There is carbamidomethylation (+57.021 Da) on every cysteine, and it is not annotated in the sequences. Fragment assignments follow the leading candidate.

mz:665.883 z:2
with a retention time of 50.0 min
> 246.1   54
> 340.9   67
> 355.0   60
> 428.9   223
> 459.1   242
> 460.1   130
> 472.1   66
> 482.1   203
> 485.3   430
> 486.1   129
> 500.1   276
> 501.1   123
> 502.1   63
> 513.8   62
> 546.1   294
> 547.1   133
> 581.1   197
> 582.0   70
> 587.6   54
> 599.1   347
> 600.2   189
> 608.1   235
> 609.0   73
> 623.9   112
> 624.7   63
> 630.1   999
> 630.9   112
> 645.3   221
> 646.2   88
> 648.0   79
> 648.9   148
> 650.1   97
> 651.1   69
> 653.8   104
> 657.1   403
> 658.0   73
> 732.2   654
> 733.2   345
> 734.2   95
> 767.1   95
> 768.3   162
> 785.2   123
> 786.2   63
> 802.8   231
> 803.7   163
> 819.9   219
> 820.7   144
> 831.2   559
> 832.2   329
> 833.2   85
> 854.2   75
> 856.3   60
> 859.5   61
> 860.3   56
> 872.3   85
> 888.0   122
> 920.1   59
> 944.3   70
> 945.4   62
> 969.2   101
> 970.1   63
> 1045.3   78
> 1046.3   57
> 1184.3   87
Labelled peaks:
y2	246.1
y4	459.1
a5	472.1
b5-H2O	482.1
b5	500.1
b5 iso1	501.1
y5	546.1
y5 iso1	547.1
b6-H2O	581.1
b6-H2O iso1	582.0
y11++	587.6
b6	599.1
y6	645.3
y6 iso1	646.2
p-H2O++	657.1
y7	732.2
y7 iso1	733.2
b8-H2O	767.1
b8	785.2
b8 iso1	786.2
y8	831.2
y8 iso1	832.2
b9-H2O	854.2
b9	872.3
y9	944.3
Potential peptides:
1. VGETLVSVSNVVK (high, 99%)
PTMs: none | Molecular formula: C58H103N15O20 | Theoretical neutral mass: 1329.7504 Da | Intensity explained: 49% | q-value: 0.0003 | Observed mass: 1329.751 Da | Order taken from the database: V1-G2, E3-T4, N10-V11, V12-K13

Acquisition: Digested with trypsin. Fragmentation = CID. Low-resolution MS/MS; allow 0.5 m/z on fragment masses.